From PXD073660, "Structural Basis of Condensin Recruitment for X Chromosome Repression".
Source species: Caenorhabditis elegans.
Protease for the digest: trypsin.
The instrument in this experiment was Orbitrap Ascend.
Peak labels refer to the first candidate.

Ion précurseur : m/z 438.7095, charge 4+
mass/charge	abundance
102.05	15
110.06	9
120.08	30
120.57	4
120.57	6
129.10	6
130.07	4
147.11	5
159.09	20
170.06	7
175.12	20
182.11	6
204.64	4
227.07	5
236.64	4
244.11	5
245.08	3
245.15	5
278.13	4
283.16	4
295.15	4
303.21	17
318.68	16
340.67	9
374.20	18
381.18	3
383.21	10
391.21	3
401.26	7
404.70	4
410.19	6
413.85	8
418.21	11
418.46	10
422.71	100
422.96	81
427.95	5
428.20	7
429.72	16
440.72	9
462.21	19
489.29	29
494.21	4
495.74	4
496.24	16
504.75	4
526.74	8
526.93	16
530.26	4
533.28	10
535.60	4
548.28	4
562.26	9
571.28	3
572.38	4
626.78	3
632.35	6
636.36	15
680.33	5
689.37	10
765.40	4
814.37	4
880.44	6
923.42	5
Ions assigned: 102.05 -> imm(E), 120.08 -> imm(F), 159.09 -> imm(W), 175.12 -> y1, 236.64 -> y3-NH3++, 245.15 -> y3++, 303.21 -> y2, 318.68 -> y4++, 374.20 -> y5-H2O++, 383.21 -> y5++, 440.72 -> y6++, 489.29 -> y3, 494.21 -> b8++, 495.74 -> y7-H2O++, 496.24 -> y7-NH3++, 504.75 -> y7++, 526.93 -> y12+++, 562.26 -> y8++, 626.78 -> y9++, 636.36 -> y4, 765.40 -> y5, 880.44 -> y6
Peptide candidates:
1. (ac)-MGRIEDQDEFWKR | fair, 80%
Observed mass: 1750.809 Da